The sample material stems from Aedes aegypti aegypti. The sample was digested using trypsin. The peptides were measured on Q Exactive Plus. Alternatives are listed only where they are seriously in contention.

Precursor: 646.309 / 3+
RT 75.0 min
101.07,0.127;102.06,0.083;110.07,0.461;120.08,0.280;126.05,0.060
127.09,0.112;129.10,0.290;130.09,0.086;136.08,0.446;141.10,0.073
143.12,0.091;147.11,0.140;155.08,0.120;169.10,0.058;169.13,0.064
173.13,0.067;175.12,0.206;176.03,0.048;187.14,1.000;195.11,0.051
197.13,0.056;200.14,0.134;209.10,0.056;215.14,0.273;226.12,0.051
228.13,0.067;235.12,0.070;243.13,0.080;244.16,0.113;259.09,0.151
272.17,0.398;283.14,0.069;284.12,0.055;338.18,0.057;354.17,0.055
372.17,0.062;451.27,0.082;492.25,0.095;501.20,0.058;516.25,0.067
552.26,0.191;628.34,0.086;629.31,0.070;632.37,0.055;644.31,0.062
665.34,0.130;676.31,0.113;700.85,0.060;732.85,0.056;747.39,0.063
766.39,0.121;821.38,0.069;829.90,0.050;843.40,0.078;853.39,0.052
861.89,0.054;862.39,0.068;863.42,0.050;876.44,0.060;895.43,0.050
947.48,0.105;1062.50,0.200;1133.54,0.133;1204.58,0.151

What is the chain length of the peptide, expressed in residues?
The peptide has 17 residues.

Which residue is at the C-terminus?
Lysine, symbol K.

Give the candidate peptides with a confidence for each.
TIEEIM[Oxidation]AADAEDESLRK (0.99)

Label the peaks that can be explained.
  147.11 y1
  632.37 y5
  747.39 y6
  876.44 y7
  947.48 y8
  1062.50 y9
  1133.54 y10
  1204.58 y11
  676.31 y12²⁺
  732.85 y13²⁺
  861.89 y15²⁺
  215.14 b2
  129.10 y1-H2O
  130.09 y1-NH3
  200.14 y3-NH3²⁺
  644.31 y12-CH4SO²⁺
  700.85 y13-CH4SO²⁺
  829.90 y15-CH4SO²⁺
  853.39 y15-NH3²⁺
  197.13 b2-H2O
  187.14 a2
  102.06 imm. E
  862.39 y15²⁺ M+1

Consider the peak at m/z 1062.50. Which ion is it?
m/z 1062.50 corresponds to y9, i.e. the last 9 residues (DAEDESLRK), charge 1+.

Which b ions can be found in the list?
b2.

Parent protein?
Rho GDP-dissociation inhibitor 3 (5577094, A0A6I8TN47), residues 28 to 44 (not unique: other genes encoding it, 1).